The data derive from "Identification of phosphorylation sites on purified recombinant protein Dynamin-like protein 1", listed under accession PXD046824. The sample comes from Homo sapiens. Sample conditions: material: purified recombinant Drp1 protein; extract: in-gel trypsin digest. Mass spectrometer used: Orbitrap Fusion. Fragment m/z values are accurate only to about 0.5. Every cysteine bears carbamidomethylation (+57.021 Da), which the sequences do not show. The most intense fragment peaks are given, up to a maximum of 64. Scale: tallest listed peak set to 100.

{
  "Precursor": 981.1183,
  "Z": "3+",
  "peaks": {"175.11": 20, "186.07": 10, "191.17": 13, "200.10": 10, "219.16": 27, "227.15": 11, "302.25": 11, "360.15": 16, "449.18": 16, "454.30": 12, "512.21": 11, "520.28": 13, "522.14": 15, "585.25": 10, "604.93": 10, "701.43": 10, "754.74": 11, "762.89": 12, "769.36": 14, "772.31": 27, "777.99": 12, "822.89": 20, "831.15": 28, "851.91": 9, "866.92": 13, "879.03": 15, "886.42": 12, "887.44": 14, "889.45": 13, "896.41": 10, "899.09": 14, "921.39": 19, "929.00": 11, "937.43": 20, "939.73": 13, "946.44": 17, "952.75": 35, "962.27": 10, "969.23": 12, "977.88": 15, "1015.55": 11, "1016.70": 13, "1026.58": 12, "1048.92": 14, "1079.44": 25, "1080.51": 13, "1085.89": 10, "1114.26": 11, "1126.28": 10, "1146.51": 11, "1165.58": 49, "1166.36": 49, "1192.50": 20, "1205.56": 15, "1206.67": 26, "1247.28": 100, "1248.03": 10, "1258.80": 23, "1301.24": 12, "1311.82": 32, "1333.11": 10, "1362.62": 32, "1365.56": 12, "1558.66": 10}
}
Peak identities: 175.11 is y1 +R | 360.15 is y4 +GGA | 520.28 is y5 +C | 1079.44 is y10 | 1192.50 is y11 +I | 777.99 is y14++ +AKY | 921.39 is y17++ +EGT | 977.88 is y18++ +I | 1085.89 is y20++ +NT | 1165.58 is y21++ +C | 1247.28 is y22++ +Y | 1311.82 is y23++ +E | 219.16 is b2 +FA | 449.18 is b4 +TE | 772.31 is b6 +YC | 886.42 is b7 +N | 191.17 is a2 | 1146.51 is b20-NH3++ or b20-H2O++ | 1080.51 is y10 M+1
Best hit: FATEYCNTIEGTAKYIETSELCGGAR, 99%
PTMs: only the fixed ones; Molecular formula: C125H193N33O45S2; Monoisotopic mass: 2940.3270 Da; Error: +2.1 ppm; Intensity explained: 40%; Source protein: Dynamin-1-like protein (DNM1L, O00429); Protein positions: 340-365; Stretches of unproven order: F1-A2, E10-T12, A13-Y15, E17-L21, G23-A25